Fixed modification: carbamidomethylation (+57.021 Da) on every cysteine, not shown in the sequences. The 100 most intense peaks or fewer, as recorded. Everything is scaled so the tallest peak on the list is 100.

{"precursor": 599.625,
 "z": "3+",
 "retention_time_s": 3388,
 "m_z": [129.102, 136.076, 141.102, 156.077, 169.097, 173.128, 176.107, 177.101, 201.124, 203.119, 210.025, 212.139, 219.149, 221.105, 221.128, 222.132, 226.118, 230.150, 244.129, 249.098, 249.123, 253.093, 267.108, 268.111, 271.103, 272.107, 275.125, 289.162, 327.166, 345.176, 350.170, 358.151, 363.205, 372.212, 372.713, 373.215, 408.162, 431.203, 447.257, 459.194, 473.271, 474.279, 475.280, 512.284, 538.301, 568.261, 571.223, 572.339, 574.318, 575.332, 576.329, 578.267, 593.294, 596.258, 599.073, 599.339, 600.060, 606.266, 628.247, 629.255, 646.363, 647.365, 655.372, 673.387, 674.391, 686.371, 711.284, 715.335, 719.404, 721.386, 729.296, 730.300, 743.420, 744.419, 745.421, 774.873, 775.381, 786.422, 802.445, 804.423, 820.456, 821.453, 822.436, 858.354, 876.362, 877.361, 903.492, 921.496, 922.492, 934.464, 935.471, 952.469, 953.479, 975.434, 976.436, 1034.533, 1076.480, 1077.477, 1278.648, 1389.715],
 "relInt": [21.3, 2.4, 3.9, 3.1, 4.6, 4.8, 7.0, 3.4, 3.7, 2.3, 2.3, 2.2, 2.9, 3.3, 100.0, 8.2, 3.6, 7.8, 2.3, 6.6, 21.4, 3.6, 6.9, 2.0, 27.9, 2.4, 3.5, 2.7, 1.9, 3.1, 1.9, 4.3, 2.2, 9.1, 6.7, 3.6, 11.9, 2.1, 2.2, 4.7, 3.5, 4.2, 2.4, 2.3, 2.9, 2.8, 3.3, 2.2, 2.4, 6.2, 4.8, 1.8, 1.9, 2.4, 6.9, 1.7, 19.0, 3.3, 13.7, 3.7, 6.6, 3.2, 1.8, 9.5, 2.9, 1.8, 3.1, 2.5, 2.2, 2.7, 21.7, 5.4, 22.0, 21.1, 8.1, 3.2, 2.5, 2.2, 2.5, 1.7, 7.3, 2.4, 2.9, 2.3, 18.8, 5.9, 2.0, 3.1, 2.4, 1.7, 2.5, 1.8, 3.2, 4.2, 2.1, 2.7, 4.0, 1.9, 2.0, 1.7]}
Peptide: TFTKDKTVFTGYHHD
Posterior probability: 99%
PTMs: none; Protein: Uncharacterized protein (LtaPh_2830000, A0A640KL84); Protein positions: 155-169; Neutral mass: 1795.853 Da
Assigned peaks:
136.08	imm. Y
173.13	internal-TV-CO
201.12	internal-TV
212.14	internal-TK-H2O
221.13	a2
222.13	a2 M+1
230.15	internal-TK
244.13	internal-KD
249.12	b2
253.09	y2-H2O
271.10	y2
272.11	y2 M+1
275.13	internal-HH
327.17	internal-TKD-H2O
345.18	internal-TKD
350.17	b3
358.15	internal-GYH
408.16	y3
473.27	internal-TKDK
571.22	y4
593.29	b5
628.25	y5
629.26	y5 M+1
711.28	y6-H2O
721.39	b6
729.30	y6
730.30	y6 M+1
774.87	y13++
775.38	y13++ M+1
804.42	b7-H2O
822.44	b7
858.35	y7-H2O
876.36	y7
877.36	y7 M+1
903.49	b8-H2O
921.50	b8
922.49	b8 M+1
975.43	y8
976.44	y8 M+1
1076.48	y9
1077.48	y9 M+1
1389.72	b12

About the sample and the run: Species in the dataset: Leishmania tarentolae and Trypanosoma cruzi cruzi. Peptides were generated by digestion with trypsin. Measured on Q Exactive (HCD).